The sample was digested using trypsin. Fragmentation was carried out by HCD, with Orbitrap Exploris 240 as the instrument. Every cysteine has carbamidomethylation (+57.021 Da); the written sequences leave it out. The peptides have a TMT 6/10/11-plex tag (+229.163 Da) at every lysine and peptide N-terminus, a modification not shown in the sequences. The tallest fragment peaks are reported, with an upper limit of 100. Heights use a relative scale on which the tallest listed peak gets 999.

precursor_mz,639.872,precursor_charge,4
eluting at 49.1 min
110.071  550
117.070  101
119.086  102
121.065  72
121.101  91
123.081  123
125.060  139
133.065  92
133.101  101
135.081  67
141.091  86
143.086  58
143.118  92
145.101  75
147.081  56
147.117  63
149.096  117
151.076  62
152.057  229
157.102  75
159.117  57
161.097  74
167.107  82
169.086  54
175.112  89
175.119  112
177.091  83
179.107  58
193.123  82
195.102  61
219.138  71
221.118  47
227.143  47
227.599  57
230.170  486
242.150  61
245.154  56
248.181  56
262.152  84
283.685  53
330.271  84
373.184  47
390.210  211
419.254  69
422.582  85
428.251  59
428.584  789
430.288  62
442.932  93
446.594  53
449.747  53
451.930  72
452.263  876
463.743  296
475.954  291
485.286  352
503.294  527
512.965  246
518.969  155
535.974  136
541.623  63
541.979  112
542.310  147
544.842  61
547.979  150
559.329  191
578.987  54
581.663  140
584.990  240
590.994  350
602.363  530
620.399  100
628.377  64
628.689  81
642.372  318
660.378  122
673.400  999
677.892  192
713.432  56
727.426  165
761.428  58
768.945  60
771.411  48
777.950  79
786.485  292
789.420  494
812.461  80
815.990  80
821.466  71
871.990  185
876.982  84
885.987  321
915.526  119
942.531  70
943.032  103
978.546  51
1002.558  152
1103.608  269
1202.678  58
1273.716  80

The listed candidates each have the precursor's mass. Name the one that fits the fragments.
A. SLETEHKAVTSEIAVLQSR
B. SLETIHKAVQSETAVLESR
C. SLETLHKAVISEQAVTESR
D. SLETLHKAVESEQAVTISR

Answer A: SLETEHKAVTSEIAVLQSR.

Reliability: confident, 99%
Marked peaks:
Imm-H	110.071
y1	175.119
whole tag	230.170
int(LQ)	242.150
y2	262.152
y3-NH3	373.184
y3	390.210
int(VLQS)	428.251
b7+++	428.584
b2	430.288
b8+++	452.263
b6++	463.743
b9+++	485.286
y4	503.294
b10+++	518.969
b11+++	547.979
b3	559.329
b12+++	590.994
y5	602.363
b13+++	628.689
b7++	642.372
b4	660.378
y6	673.400
b8++	677.892
b9++	727.426
a5	761.428
b10-H2O++	768.945
b5-H2O	771.411
b10++	777.950
y7	786.485
b5	789.420
b11-H2O++	812.461
y13++	815.990
b11++	821.466
b12-H2O++	876.982
b12++	885.987
y8	915.526
b13++	942.531
b13++ M+1	943.032
y9	1002.558
y10	1103.608
y11	1202.678
y12	1273.716